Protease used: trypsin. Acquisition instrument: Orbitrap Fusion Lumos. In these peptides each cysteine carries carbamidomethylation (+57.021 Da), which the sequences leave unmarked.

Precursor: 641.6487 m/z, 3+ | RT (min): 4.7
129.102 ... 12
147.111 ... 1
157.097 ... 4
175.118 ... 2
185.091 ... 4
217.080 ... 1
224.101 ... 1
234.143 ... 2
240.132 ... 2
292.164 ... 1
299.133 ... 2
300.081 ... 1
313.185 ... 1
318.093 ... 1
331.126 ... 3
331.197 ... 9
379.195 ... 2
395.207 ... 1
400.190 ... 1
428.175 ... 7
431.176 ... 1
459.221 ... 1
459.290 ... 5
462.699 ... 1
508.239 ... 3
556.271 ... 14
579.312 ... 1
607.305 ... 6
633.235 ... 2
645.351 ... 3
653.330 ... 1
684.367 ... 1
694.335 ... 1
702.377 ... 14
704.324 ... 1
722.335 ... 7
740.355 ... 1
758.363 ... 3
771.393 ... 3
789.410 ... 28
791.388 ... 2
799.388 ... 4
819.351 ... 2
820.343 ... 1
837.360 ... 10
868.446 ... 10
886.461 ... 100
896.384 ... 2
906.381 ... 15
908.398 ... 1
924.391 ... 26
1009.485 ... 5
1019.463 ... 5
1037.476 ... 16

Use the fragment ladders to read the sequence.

Precursor record: m/z 641.6487 | charge 3+ | neutral mass 1921.924 Da.

We read the y series from the C-terminus, starting from water plus a proton (19.018):
y1 147.111: +128.093 = K
y2 234.143: +87.032 = S
y3 331.197: +97.054 = P
y4 459.290: +128.093 = K
y? 645.351: +186.061 = perhaps W, or A + D, or E + G (order unknown)
y? 702.377: +57.026 = G
y? 789.410: +87.033 = S
y? 886.461: +97.051 = P
Whole peptide (MH+) minus the last y ion: 1036.47 = a gap of unknown composition

b series, read from the N-terminus, beginning at a proton (1.007):
b2 292.164: +291.157 = perhaps K + Y (order unknown)
b3 379.195: +87.031 = S
b4 508.239: +129.044 = E
b5 607.305: +99.066 = V
b6 722.335: +115.030 = D
b7 837.360: +115.025 = D
b8 924.391: +87.031 = S
b9 1037.476: +113.085 = L/I

So far the sequence reads [291.157 Da]SEVDDSLPSG[186.061 Da]KPSK, with masses in place of the unread parts. Any L could be I.

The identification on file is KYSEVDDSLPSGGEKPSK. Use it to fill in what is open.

KY weighs 291.158, for the gap of 291.157.
GE weighs 186.064, for the gap of 186.061.
Total: 1921.927 Da calculated, 1921.924 Da from the precursor.

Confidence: near certain
Assigned peaks: 886.461: y9 | 789.410: y8 | 924.391: b8 | 1037.476: b9 | 906.381: b8-H2O | 702.377: y7 | 556.271: int PSGGEK | 129.102: y1-H2O | 868.446: y9-H2O | 837.360: b7 | 331.197: y3 | 428.175: int PSGGE | 722.335: b6 | 607.305: b5 | 1009.485: a9 | 459.290: y4 | 1019.463: b9-H2O | 157.097: y3-H2O²⁺ | 185.091: int PS | 645.351: y6 | 508.239: b4 | 331.126: int SGGE | 771.393: y8-H2O | 819.351: b7-H2O | 379.195: b3 | 234.143: y2 | 299.133: int PSGG | 147.111: y1 | 395.207: y8²⁺ | 462.699: b8²⁺ | 300.081: int DDS-H2O | 292.164: b2 | 704.324: b6-H2O | 431.176: int SEVD | 694.335: a6 | 820.343: b7-NH3 | 318.093: int DDS | 217.080: int SE | 684.367: y7-H2O | 313.185: y3-H2O | 579.312: a5